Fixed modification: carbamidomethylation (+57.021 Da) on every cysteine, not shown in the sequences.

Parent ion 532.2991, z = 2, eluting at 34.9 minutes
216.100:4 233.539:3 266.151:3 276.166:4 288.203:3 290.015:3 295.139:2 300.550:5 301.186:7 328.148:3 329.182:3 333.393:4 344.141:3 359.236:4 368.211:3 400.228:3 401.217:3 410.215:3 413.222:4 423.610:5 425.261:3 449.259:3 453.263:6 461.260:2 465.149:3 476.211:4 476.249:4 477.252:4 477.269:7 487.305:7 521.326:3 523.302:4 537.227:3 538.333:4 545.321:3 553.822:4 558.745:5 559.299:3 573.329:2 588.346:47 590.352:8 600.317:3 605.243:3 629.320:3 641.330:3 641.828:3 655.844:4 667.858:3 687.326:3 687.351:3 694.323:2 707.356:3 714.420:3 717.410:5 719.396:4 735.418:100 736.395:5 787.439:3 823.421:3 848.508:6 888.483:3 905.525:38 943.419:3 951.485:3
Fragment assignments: 288.203: y2 +LR; 359.236: y3 +A; 487.305: y4 +Q; 588.346: y5 +T; 735.418: y6 +F; 368.211: y6(2+); 848.508: y7 +L; 905.525: y8 +G; 453.263: y8(2+); 216.100: b3 +SAG; 329.182: b4 +L; 476.249: b5 +F; 717.410: y6-H2O; 888.483: y8-NH3; 687.351: b7-H2O; 301.186: a4; 523.302: parent-H2O(2+)
Sequence: SAGLFTQALR 0.99
Modified residues: none
Calculated mass: 1062.5822 Da
Error: +1.4 ppm
Intensity explained: 61%
Bonds covered: 7 of 9
Protein match: 3-hydroxy 3-methylglutarate-CoA lyase (mvaB, Q57FZ5)

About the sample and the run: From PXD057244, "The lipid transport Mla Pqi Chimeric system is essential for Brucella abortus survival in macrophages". The origin of the sample is Brucella abortus. Digested with trypsin. MS/MS acquired on timsTOF Pro.